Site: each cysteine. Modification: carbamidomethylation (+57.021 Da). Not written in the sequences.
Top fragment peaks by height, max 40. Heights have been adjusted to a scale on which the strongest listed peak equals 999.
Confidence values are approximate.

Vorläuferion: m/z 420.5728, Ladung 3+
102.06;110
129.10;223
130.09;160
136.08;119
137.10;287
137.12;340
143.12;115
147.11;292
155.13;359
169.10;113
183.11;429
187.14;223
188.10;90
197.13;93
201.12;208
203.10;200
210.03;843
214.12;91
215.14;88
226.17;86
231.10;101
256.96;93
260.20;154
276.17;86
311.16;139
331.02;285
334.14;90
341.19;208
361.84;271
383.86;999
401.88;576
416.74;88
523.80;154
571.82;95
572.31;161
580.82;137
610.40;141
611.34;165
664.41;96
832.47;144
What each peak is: y1 155.13; y3 341.19; y7 832.47; y7++ 416.74; y9++ 523.80; y10++ 580.82; b2 214.12; y1-H2O 137.12; y10-H2O++ 571.82; y10-NH3++ 572.31; imm(E) 102.06
Peptide matches:
  VNTLIR[Label:13C(6)15N(4)]PDGEK[Label:13C(6)15N(2)]	0.90
Elemental formula: C41[13C]12H92N10[15N]6O18
Intensity explained: 22%
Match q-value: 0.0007

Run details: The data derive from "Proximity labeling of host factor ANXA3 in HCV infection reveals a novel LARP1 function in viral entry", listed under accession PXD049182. Experimental condition: organism: Homo sapiens; hepatitis C virus; strain: Huh7.5; material: cell lysate streptavidin pull-down; extract: biotinylated proteins, streptavidin enrichment, in-gel trypsin digest. Enzyme: trypsin. Acquisition details: instrument Q Exactive, fragmentation HCD.